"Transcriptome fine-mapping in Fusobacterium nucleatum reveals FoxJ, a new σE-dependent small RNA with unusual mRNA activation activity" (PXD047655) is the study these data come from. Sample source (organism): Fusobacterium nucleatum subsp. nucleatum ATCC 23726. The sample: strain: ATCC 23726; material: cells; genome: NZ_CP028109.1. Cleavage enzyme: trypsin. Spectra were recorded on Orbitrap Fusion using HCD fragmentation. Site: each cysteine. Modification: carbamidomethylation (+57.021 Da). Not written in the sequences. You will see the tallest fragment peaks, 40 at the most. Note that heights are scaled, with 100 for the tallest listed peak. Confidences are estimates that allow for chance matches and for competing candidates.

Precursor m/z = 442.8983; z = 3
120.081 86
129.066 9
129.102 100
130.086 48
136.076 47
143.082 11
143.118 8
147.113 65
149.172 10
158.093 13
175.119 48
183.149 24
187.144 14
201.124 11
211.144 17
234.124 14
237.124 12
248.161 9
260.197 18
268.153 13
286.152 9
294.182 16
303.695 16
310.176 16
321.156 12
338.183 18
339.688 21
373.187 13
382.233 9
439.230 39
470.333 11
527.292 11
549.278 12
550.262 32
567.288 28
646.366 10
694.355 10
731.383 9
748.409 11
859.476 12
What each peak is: y1+ at 175.119, y2+ at 338.183, y3+ at 439.230, y4+ at 567.288, y1-NH3+ at 158.093, y2-NH3+ at 321.156, y4-H2O+ at 549.278, y4-NH3+ at 550.262, b3-NH3+ at 373.187, a2+ at 234.124, internal AA at 143.082, immonium F at 120.081, immonium Y at 136.076
Candidate: NFKLDAAQTYR (confidence 0.90)
PTMs: none
Formula: C59H91N17O18
Error: +0.2 ppm
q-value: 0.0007
Organism: Fusobacterium nucleatum
Precursor neutral mass: 1325.673 Da
Order taken from the database: N1-A7
Probable second peptide in the scan: ERIQFGKPIIK (3+), giving y1+ at 147.113, y2+ at 260.197, b2+ at 286.152, y4+ at 470.333, b4+ at 527.292, b6+ at 731.383, b7+ at 859.476